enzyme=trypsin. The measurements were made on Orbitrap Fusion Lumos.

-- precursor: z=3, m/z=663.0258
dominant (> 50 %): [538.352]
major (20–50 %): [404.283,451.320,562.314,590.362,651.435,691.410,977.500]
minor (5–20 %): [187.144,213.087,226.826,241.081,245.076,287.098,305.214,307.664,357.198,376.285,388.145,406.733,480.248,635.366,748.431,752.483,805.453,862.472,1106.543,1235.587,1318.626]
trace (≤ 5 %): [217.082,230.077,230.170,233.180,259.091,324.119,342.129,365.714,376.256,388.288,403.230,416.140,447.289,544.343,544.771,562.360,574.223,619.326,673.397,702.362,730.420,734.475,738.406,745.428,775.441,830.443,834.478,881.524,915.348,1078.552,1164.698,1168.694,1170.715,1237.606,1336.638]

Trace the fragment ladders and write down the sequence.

Charge 3+ and m/z 663.0258 put the neutral mass of the precursor at 1986.056 Da.

y series, C-terminal residue first, counted from water plus a proton (19.018):
y1 451.320: +432.302 = K(+304.21)
y2 538.352: +87.032 = S
y3 651.435: +113.083 = L/I
y4 752.483: +101.048 = T
y5 881.524: +129.041 = E
From the last y ion up to MH+: 1105.54 = a gap of unknown composition

The b ions, taken from the N-terminus, build up from a proton (1.007):
b1 404.283: +403.276 = V with the terminal +304.21
b2 590.362: +186.079 = W
b3 691.410: +101.048 = T
b4 748.431: +57.021 = G
b5 805.453: +57.022 = G
b6 862.472: +57.019 = G
b7 977.500: +115.028 = D
b8 1106.543: +129.043 = E
b9 1235.587: +129.044 = E
b10 1336.638: +101.051 = T
From: last b ion; to: whole peptide (MH+ - H2O); difference: 632.41 = a gap of unknown composition

The peptide that matches is [+304.2071]-VWTGGGDEETLSK[+304.2071], with a calculated mass of 1986.056 Da. The steps do not tell L from I, so the letters chosen there are not shown by the ladders.

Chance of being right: 99%
Ion assignments: DE-CO internal 217.082 | GGD internal 230.077 | EE-H2O internal 241.081 | DE internal 245.076 | EE internal 259.091 | GGGD internal 287.098 | cleaved tag 305.214 | a1+ 376.285 | b1+ 404.283 | y1+ 451.320 | y2+ 538.352 | b2+ 590.362 | y3+ 651.435 | b3-H2O+ 673.397 | b3+ 691.410 | b4-H2O+ 730.420 | y4-H2O+ 734.475 | b4+ 748.431 | y4+ 752.483 | b5+ 805.453 | a6+ 834.478 | b6+ 862.472 | y5+ 881.524 | b7+ 977.500 | a8+ 1078.552 | b8+ 1106.543 | b9+ 1235.587 | b10-H2O+ 1318.626 | b10+ 1336.638